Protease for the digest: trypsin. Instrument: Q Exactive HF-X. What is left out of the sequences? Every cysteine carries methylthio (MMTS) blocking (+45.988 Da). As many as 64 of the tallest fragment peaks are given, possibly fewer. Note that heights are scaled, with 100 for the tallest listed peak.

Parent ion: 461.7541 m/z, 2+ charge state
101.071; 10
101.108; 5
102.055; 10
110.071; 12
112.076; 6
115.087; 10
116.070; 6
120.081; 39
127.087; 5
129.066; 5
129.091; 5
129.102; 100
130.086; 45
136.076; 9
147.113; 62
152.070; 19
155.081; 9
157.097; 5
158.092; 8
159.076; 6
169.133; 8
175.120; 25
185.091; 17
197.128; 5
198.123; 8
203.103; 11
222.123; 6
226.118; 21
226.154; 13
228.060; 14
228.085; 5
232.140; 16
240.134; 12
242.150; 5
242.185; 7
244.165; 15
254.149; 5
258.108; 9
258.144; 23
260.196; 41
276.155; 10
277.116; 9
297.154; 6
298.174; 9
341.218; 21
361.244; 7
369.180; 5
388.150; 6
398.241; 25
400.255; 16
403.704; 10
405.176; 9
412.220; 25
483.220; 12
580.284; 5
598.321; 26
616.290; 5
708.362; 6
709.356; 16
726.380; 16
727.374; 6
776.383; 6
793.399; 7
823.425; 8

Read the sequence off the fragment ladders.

Taking the precursor at m/z 461.7541 with its charge of 2+, we get a neutral mass of 921.494 Da.

y-ion ladder, read starting at the C-terminus, from H2O plus a proton (19.018):
y1 147.113: +128.095 = K
y2 244.165: +97.052 = P
y3 341.218: +97.053 = P
y4 398.241: +57.023 = G
y6 598.321: +200.080 = a mass that would fit A + E
y7 726.380: +128.059 = Q
y8 823.425: +97.045 = P
From the final y ion to the whole peptide (MH+): 99.08 = V

b series from the N-terminal end, starting value H+ (1.007):
b2 197.128: +196.121 = a mass that would fit P + V
b ion 776.383: +579.255 = a gap, left open
What is left from the last b ion to MH+ less water: 128.11 = K

Result: VPQ<200.080>GPPK, incomplete where a mass is shown.

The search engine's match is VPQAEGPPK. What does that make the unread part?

200.080 = AE (calculated 200.080)
The peptide's calculated mass is 921.492 Da.

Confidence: very high, 99%
Peak assignments:
ion	m/z
y1-H2O	129.102
y1	147.113
y1-NH3	130.086
y6	598.321
y4	398.241
y8^2+	412.220
y3	341.218
y7	726.380
y7-NH3	709.356
y2	244.165
y2-H2O	226.154
internal-PQAEG	483.220
imm(E)	102.055
y8-NH3^2+	403.704
imm(Q)	101.071
internal-AEG	258.108
y8	823.425
a2	169.133
y7-H2O	708.362
b8	776.383
internal-PQA	297.154
imm(K)	101.108
b2	197.128